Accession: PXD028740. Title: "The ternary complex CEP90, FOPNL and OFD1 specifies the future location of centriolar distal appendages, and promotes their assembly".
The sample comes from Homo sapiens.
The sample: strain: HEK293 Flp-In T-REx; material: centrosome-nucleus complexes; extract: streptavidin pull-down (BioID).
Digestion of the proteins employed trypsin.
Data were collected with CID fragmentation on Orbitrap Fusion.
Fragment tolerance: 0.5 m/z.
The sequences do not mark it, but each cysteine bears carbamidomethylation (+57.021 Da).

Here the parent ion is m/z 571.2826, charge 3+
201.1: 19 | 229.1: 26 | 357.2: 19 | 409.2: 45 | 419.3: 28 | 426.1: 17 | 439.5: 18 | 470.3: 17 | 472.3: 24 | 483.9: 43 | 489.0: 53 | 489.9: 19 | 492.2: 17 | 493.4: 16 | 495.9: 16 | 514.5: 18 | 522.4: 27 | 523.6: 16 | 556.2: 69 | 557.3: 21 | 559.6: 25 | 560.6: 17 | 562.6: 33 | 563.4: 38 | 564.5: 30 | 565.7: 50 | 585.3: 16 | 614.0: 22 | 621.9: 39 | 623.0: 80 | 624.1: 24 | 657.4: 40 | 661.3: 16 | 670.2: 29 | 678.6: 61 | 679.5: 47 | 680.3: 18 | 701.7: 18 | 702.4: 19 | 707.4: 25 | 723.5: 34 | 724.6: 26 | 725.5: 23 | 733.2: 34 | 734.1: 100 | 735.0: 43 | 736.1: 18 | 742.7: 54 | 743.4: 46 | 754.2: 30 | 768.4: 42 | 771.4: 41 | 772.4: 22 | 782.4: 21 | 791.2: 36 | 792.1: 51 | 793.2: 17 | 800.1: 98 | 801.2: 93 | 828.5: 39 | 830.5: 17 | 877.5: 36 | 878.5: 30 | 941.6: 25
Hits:
1. LDQLDKDINTFSM[Oxidation]R (confidence 99%)
Mass error: +0.7 ppm | Backbone bonds with an ion: 10 of 13 | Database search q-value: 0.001 | Protein match: Nucleolar protein 56 (NOP56, O00567) | Location: 175-188 | Taxon: Homo sapiens
Matched peaks: 800.1 [y13^2], 556.2 [y4], 678.6 [y11^2], 742.7 [y12^2], 565.7 [precursor-H2O^3], 409.2 [y3], 771.4 [y6], 657.4 [y5], 621.9 [y10^2], 828.5 [b7], 229.1 [b2], 941.6 [b8], 772.4 [y6+i], 557.3 [y4+i], 201.1 [a2], 357.2 [b3 or b6^2], 470.3 [b4], 585.3 [b5]